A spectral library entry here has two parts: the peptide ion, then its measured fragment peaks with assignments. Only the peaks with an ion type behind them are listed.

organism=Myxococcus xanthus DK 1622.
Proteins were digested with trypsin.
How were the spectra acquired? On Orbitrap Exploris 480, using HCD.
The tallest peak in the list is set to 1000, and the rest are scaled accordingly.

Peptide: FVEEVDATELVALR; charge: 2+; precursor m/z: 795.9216
987.547 1000 <y9>
1344.702 525 <y12>
1086.617 447 <y10>
872.522 367 <y8>
1215.659 354 <y11>
801.487 312 <y7>
505.228 267 <b4>
376.187 234 <b3>
259.092 221 <internal-EE>
359.241 188 <y3>
358.162 175 <internal-VEE>
700.438 159 <y6>
571.399 134 <y5>
458.309 103 <y4>
477.236 87 <a4>
340.150 72 <internal-VEE-H2O>
1326.692 71 <y12-H2O>
288.204 62 <y2>
576.305 57 <a5>
604.303 36 <b5>
457.230 35 <internal-VEEV>
Estimated probability: 99%